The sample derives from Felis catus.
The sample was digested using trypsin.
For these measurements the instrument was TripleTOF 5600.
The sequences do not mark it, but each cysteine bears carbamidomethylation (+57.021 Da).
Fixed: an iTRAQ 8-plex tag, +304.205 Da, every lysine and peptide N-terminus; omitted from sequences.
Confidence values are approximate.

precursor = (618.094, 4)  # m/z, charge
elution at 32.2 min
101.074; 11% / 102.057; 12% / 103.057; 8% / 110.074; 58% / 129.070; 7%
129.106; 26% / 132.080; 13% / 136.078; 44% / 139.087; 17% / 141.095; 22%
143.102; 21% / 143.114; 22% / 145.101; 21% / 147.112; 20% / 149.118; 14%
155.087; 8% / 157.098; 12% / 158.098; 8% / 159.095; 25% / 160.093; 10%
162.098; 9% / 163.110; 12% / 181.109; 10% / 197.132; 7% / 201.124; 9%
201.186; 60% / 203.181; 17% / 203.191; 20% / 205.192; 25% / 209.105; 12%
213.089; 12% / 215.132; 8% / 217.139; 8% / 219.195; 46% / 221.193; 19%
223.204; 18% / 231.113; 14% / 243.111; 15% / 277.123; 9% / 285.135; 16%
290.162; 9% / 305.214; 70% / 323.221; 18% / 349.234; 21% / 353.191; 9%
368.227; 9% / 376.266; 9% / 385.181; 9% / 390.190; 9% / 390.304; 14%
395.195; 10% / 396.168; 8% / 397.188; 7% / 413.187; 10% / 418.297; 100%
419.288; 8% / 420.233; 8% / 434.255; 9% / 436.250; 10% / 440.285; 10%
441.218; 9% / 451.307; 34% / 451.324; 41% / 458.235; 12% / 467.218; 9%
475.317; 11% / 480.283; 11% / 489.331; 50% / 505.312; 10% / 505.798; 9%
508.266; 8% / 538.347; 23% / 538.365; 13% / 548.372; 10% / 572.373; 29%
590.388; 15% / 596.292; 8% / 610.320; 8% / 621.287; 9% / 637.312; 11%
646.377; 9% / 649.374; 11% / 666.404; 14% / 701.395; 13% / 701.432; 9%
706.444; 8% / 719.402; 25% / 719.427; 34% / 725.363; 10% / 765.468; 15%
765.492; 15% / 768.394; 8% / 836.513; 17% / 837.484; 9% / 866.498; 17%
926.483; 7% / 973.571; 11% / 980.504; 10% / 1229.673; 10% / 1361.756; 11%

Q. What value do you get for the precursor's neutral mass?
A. Mass (neutral) 2468.347 Da, computed as (m/z − 1.00728) × 4.

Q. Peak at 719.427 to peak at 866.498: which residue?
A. The gap is 147.071, which matches phenylalanine (F), residue mass 147.068.

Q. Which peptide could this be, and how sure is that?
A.
- IATEFNQLQFHAVQSK (confidence 99%)

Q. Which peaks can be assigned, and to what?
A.
110.074 H immonium
305.214 tag ion
390.304 a1
418.297 b1
451.324 y1
489.331 b2
538.347 y2
572.373 b3-H2O
590.388 b3
649.374 y3-NH3
666.404 y3
719.427 b4
765.468 y4
836.513 y5
866.498 b5
973.571 y6

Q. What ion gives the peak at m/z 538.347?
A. mz=538.347; ion=y2; description=the last 2 residues (SK), charge 1+